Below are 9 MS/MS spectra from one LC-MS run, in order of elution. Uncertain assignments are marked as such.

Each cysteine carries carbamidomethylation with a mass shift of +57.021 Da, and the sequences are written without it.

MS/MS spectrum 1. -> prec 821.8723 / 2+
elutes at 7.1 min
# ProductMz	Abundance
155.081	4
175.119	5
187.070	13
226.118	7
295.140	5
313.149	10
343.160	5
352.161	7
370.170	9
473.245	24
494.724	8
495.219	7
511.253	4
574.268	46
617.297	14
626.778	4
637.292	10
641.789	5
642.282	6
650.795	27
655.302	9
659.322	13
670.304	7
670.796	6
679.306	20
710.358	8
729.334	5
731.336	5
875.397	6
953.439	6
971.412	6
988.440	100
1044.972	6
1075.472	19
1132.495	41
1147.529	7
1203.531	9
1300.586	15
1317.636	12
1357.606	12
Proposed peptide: GEVGPAGSP(+15.99)GSNGSP(+15.99)GQR
Certainty: moderate, 75%
Also possible: none of these - very low, 25%
Explained peaks: 988.440 = y10; 1132.495 = y12; 650.795 = y14 2+; 473.245 = y4; 679.306 = y15 2+; 1075.472 = y11; 1300.586 = y14; 617.297 = y6; 187.070 = b2; 1357.606 = y15; 637.292 = b8-H2O; 313.149 = int PAGS; 655.302 = b8; 1203.531 = y13; 494.724 = y10 2+; 670.304 = y15-H2O 2+; 226.118 = int GPA; 971.412 = y10-NH3; 670.796 = y15-NH3 2+; 642.282 = y14-NH3 2+; 875.397 = y9; 641.789 = y14-H2O 2+; 343.160 = b4; 175.119 = y1; 731.336 = y7; 511.253 = b6; 155.081 = int GP

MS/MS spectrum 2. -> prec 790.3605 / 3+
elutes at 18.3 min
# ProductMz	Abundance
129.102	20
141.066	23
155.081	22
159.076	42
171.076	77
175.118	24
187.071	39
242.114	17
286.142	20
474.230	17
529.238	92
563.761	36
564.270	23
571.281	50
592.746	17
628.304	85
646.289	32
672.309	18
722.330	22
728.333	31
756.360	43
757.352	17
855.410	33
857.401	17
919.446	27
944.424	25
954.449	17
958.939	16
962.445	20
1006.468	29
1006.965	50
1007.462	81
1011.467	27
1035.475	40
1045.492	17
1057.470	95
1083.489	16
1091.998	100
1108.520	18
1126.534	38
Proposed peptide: GEP(+15.99)GP(+15.99)GGRP(+15.99)GFPGTP(+15.99)GMQGPP(+15.99)GER
Certainty: very low, 15%
Also possible: GEP(+15.99)GP(+15.99)GGRPGFP(+15.99)GTP(+15.99)GMQGPP(+15.99)GER - very low, 10%; GEP(+15.99)GPGGRP(+15.99)GFP(+15.99)GTP(+15.99)GMQGPP(+15.99)GER - very low, 10%; GEP(+15.99)GP(+15.99)GGRP(+15.99)GFP(+15.99)GTPGMQGPP(+15.99)GER - very low, 5%; none of these - low, 60%
These differ only in where the modification sits.
Explained peaks (top candidate): 1091.998 = y22 2+; 1057.470 = b11; 529.238 = b11 2+; 628.304 = y6; 1007.462 = y20 2+ isotope; 171.076 = int P(+15.99)G; 571.281 = y5; 1006.965 = y20 2+; 756.360 = y7; 159.076 = a2; 1035.475 = y21 2+; 187.071 = b2; 728.333 = y22 3+; 944.424 = y9; 175.118 = y1; 155.081 = int PG; 286.142 = y5 2+; 474.230 = y4; 1083.489 = y22-NH3 2+

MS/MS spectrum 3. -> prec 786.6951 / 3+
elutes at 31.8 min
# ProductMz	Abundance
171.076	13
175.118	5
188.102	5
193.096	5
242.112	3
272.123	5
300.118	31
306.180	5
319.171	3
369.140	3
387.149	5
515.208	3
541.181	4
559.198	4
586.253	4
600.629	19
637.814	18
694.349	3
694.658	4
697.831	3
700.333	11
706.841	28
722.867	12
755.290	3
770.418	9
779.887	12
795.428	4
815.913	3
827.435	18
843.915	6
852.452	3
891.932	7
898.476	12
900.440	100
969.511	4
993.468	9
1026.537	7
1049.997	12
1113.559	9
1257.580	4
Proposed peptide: DGSP(+15.99)GEP(+15.99)GANGLP(+15.99)GAAGERGPSGFR
Certainty: very low, 35%
Also possible: none of these - moderate, 65%
Explained peaks: 900.440 = y19 2+; 300.118 = int P(+15.99)GE; 637.814 = y13 2+; 171.076 = int P(+15.99)G; 779.887 = y16 2+; 1049.997 = y22 2+; 722.867 = y15 2+; 700.333 = y22 3+; 993.468 = y21 2+; 891.932 = y19-NH3 2+; 843.915 = y18 2+; 387.149 = int SP(+15.99)GE; 175.118 = y1; 559.198 = b6; 694.349 = y14 2+; 242.112 = int P(+15.99)GA

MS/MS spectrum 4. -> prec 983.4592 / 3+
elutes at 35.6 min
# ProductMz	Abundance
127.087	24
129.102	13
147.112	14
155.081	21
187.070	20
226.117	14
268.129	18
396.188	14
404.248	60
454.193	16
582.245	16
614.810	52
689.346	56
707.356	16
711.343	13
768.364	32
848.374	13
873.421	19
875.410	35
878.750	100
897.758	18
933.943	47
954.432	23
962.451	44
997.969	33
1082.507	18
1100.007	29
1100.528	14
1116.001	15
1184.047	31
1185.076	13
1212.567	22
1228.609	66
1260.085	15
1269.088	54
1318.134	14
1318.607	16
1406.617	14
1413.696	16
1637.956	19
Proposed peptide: GEAGPP(+15.99)GPAGFAGPP(+15.99)GADGQPGAKGEP(+15.99)GDTGVK
Certainty: very low, 35%
Also possible: none of these - moderate, 65%
Explained peaks: 1228.609 = y13; 404.248 = y4; 689.346 = y7; 1269.088 = y28 2+; 614.810 = y13 2+; 933.943 = y20 2+; 962.451 = y21 2+; 875.410 = y9; 997.969 = y22 2+; 1184.047 = y26 2+; 1100.007 = y24 2+; 127.087 = int GP-CO; 954.432 = b11; 1212.567 = y27 2+; 155.081 = int GP; 187.070 = b2; 268.129 = int GPP(+15.99); 897.758 = y30 3+; 1413.696 = y15; 582.245 = b7; 707.356 = y15 2+; 454.193 = int PP(+15.99)GAD; 1260.085 = y28-H2O 2+; 396.188 = int P(+15.99)GPAG; 226.117 = int QP; 147.112 = y1; 129.102 = y1-H2O

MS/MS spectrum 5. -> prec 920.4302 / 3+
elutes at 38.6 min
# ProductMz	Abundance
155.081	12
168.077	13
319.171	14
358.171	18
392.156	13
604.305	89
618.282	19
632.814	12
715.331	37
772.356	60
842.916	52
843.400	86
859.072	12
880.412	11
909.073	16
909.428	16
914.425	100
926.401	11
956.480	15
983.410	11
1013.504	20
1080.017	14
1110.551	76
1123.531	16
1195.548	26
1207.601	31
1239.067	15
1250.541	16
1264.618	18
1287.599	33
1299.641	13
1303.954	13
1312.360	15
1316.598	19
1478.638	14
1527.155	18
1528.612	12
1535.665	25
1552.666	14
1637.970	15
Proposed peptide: QGPSGSSGERGPP(+15.99)GPMGPPGLAGPP(+15.99)GESGR
Certainty: moderate, 65%
Also possible: none of these - very low, 35%
Explained peaks: 914.425 = precursor-H2O 3+; 604.305 = y13 2+; 843.400 = y9; 1110.551 = y12; 772.356 = y8; 715.331 = y7; 1287.599 = y28 2+; 1207.601 = y13; 1195.548 = y26 2+; 1535.665 = b17-NH3; 1013.504 = y11; 618.282 = y6; 1264.618 = y14; 358.171 = y7 2+; 1250.541 = b14-NH3; 1123.531 = y24 2+; 1239.067 = y27 2+; 956.480 = y10; 1478.638 = b16-NH3; 1552.666 = b17; 1080.017 = y23 2+; 319.171 = y3; 168.077 = b2-H2O; 155.081 = int GP; 632.814 = y14 2+; 880.412 = y19 2+; 926.401 = b10-NH3; 983.410 = b11-NH3

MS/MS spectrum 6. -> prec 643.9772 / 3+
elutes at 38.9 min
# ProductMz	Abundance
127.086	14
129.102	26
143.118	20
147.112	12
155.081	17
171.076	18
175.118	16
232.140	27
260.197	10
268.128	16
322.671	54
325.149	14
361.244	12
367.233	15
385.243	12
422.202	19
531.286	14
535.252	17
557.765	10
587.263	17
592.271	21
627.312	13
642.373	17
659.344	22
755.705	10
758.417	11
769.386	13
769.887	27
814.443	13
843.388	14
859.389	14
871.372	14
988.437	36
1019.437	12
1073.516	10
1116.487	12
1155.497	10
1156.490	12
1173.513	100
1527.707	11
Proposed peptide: GPP(+15.99)GPP(+15.99)GPP(+15.99)GEQGLP(+15.99)GLEGR
Certainty: low, 60%
Also possible: none of these - low, 40%
Explained peaks: 1173.513 = b13; 322.671 = y6 2+; 988.437 = b11; 232.140 = y2; 592.271 = b7; 422.202 = b5; 171.076 = int P(+15.99)G; 155.081 = b2; 535.252 = b6; 175.118 = y1; 268.128 = b3; 325.149 = b4; 127.086 = a2; 531.286 = y5; 859.389 = b10; 627.312 = y6-NH3; 814.443 = y8; 1116.487 = b12; 1156.490 = b13-NH3; 1155.497 = b13-H2O

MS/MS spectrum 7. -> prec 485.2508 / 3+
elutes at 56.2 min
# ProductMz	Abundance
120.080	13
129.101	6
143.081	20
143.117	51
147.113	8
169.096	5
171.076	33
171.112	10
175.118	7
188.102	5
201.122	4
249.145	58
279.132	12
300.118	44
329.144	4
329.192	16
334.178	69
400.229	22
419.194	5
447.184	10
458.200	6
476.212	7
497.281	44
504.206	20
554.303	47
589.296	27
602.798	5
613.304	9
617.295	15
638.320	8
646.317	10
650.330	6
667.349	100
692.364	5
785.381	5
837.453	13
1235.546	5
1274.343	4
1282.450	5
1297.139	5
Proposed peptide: GLP(+15.99)GEFGLP(+15.99)GPAGPR
Certainty: moderate, 70%
Also possible: none of these - very low, 30%
Explained peaks: 667.349 = y7; 334.178 = y7 2+; 249.145 = y5 2+; 143.117 = a2; 554.303 = y6; 300.118 = int P(+15.99)GE; 497.281 = y5; 171.076 = int P(+15.99)G; 589.296 = a6; 400.229 = y4; 504.206 = int P(+15.99)GEFG; 143.081 = int P(+15.99)G-CO; 329.192 = y3; 617.295 = b6; 120.080 = immonium F; 837.453 = y9; 171.112 = b2; 447.184 = int P(+15.99)GEF; 175.118 = y1; 169.096 = int PA

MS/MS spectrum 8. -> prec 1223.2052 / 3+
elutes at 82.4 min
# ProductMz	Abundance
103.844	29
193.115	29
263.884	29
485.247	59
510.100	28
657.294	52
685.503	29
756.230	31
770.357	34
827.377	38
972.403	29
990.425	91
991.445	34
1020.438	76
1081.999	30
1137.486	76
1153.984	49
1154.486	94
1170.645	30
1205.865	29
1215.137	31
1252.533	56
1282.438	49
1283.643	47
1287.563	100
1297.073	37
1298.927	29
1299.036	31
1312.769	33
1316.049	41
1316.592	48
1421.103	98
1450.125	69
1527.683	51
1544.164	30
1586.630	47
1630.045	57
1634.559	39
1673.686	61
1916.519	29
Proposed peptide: GSQGSQGPAGPP(+15.99)GPP(+15.99)GPP(+15.99)GPP(+15.99)GVSGGGYDFGFEGDFYR
Certainty: very low, 25%
Also possible: none of these - moderate, 75%
Explained peaks: 1287.563 = y25 2+; 1421.103 = y28 2+; 1154.486 = y22 2+ isotope; 990.425 = y8; 1020.438 = y19 2+; 1137.486 = y9; 1673.686 = y15; 485.247 = y3; 1252.533 = y10; 657.294 = y5; 1153.984 = y22 2+; 1586.630 = y14; 1316.049 = y26 2+; 827.377 = b10; 770.357 = b9; 972.403 = y8-H2O

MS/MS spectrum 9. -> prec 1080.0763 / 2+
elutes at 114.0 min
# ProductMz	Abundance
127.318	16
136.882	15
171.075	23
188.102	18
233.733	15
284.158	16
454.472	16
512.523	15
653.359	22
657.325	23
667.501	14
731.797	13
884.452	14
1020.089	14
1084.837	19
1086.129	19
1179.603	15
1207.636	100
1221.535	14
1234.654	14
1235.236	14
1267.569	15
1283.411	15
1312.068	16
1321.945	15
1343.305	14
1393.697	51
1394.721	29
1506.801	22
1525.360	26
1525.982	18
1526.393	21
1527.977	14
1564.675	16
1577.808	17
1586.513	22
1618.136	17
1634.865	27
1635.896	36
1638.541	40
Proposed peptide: GLP(+15.99)GIAGALGEP(+15.99)GPLGISGPP(+15.99)GAR
Certainty: very low, 35%
Also possible: none of these - moderate, 65%
Explained peaks: 1207.636 = y13; 1393.697 = y15; 1634.865 = y18; 657.325 = y7; 1506.801 = y16; 653.359 = b8; 1577.808 = y17; 284.158 = b3

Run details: Proteins were digested with trypsin. Spectra were acquired on LTQ Orbitrap Velos.